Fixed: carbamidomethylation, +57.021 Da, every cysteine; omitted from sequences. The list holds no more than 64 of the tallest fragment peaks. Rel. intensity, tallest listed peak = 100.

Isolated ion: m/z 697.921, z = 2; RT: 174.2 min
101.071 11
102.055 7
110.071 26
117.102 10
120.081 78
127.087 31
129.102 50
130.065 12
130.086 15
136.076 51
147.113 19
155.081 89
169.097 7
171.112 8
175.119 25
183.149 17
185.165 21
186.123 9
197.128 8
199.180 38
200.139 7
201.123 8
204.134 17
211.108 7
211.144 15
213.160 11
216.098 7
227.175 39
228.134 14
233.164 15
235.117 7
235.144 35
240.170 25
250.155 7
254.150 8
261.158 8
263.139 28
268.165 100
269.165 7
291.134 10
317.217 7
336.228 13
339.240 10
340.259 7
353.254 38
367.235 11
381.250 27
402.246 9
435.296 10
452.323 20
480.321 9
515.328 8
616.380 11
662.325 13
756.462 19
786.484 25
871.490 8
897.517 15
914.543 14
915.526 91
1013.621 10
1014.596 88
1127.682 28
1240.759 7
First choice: GPLLVQ[+0.9840]GLTLGGLR
Confidence: 99%
PTMs: deamidation on Q6
Chemical formula: C63H111N17O18
Calculated monoisotopic mass: 1393.8293 Da
Bonds covered: 9 of 13
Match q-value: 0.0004
Taxon: Taeniopygia guttata
Order not fixed by the main ion series: G1-P2, G7-L8, G11-L13
Assignments:
127.09 → a2
155.08 → b2
171.11 → internal GL
175.12 → y1
183.15 → internal PL-28
185.17 → internal LV-28
199.18 → internal LL-28
211.14 → internal PL
213.16 → internal LV
227.18 → internal LL
228.13 → internal LGG
240.17 → a3
250.16 → b3-18
268.17 → b3
353.25 → a4
381.25 → b4
402.25 → y4
452.32 → a5
480.32 → b5
515.33 → y5
616.38 → y6
786.48 → y8
897.52 → y9-18
915.53 → y9
1014.60 → y10
1127.68 → y11
1240.76 → y12

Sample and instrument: Taxon: Taeniopygia guttata. Recorded for this sample: run type: fraction series; extract: RIPA buffer protein extract, SDS-PAGE in-gel tryptic digest. The proteins were cleaved with trypsin. Spectra were recorded on Q Exactive using HCD fragmentation.